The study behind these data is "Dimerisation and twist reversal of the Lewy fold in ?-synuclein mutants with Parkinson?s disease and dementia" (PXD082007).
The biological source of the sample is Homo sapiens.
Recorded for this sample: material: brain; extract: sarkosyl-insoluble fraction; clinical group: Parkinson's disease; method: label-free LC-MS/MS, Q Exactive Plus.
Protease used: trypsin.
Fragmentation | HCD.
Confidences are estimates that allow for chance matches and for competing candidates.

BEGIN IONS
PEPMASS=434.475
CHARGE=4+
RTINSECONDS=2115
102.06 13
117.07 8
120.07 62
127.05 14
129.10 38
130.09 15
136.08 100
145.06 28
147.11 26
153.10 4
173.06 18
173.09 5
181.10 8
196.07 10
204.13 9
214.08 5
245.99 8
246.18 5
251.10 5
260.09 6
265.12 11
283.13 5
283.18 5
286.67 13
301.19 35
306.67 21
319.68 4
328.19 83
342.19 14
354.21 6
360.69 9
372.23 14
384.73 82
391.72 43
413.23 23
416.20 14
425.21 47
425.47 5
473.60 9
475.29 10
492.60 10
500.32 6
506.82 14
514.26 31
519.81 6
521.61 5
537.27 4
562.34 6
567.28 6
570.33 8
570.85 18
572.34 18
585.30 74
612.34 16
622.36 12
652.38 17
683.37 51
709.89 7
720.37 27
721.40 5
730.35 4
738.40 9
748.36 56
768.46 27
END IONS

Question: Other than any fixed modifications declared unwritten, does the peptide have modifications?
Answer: Nope.

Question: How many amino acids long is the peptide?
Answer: 17 amino acid residues.

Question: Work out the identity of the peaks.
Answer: 147.11 [y_1 +K] | 204.13 [y_2 +G] | 301.19 [y_3 +P] | 372.23 [y_4 +A] | 500.32 [y_5 +K] | 506.82 [y_10(2+)] | 570.85 [y_11(2+) +Q] | 652.38 [y_12(2+) +Y] | 709.89 [y_13(2+) +D] | 473.60 [y_13(3+)] | 738.40 [y_14(2+) +G] | 492.60 [y_14(3+)] | 521.61 [y_15(3+) +S] | 173.06 [b_2 +DG] | 260.09 [b_3 +S] | 129.10 [y_1-H2O] | 130.09 [y_1-NH3] | 283.18 [y_3-H2O] | 354.21 [y_4-H2O] | 562.34 [y_11-NH3(2+)] | 145.06 [a_2] | 136.08 [imm(Y)]

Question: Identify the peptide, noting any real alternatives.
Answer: DGSGDYQSRGLVKAPGK
Est. probability: 99%
Competing matches: -

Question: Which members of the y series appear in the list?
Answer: y1, y2, y3, y4, y5, y10, y11, y12, y13, y14 and y15.

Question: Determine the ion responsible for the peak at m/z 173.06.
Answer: At m/z 173.06 the ion is b_2, which denotes the first 2 residues (DG), charge 1+.